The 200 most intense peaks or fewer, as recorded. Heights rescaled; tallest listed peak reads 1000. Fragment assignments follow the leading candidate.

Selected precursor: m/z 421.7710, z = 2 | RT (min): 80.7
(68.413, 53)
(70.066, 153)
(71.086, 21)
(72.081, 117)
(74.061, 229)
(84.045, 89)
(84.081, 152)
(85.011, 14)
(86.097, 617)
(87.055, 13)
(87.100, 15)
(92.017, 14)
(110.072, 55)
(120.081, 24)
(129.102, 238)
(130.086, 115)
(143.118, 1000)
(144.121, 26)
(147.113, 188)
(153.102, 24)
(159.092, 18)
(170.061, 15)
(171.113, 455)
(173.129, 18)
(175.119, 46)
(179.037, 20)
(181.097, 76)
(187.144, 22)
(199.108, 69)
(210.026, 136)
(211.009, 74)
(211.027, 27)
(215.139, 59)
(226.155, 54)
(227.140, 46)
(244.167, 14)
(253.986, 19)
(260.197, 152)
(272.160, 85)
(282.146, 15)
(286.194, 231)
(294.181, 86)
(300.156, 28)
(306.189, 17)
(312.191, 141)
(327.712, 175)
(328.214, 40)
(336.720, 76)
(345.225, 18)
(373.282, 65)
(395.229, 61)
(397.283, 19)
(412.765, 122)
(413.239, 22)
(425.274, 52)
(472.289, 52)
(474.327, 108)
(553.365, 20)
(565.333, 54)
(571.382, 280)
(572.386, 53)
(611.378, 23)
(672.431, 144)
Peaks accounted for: 147.113 y1, 260.197 y2, 373.282 y3, 474.327 y4, 571.382 y5, 286.194 y5++, 672.431 y6, 336.720 y6++, 171.113 b2, 272.160 b3, 129.102 y1-H2O, 130.086 y1-NH3, 553.365 y5-H2O, 327.712 y6-H2O++, 153.102 b2-H2O, 565.333 b6-H2O, 143.118 a2, 244.167 a3, 412.765 p-H2O++, 181.097 internal-TP-H2O, 187.144 internal-LT-CO, 199.108 internal-TP, 215.139 internal-LT, 282.146 internal-TPT-H2O, 294.181 internal-LTP-H2O, 300.156 internal-TPT, 312.191 internal-LTP, 413.239 internal-LTPT, 425.274 internal-PTIL, 70.066 imm. P, 74.061 imm. T, 84.081 imm. K-NH3, 86.097 imm. L/I, 87.100 imm. L/I isotope, 144.121 a2 isotope, 328.214 y6-H2O++ isotope, 572.386 y5 isotope
Possible peptides:
#1 GLTPTILK	99%
Modified residues: none | Matched intensity: 84% | Bond coverage: 6 of 7 | Species: Drosophila melanogaster | Neutral mass: 841.527 Da

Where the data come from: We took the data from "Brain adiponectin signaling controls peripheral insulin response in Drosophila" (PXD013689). Species of origin: Drosophila melanogaster. Conditions of this sample: material: whole larvae lysate; extract: anti-Myc immunoprecipitation. The protease here was trypsin. What were the spectra measured on? Q Exactive.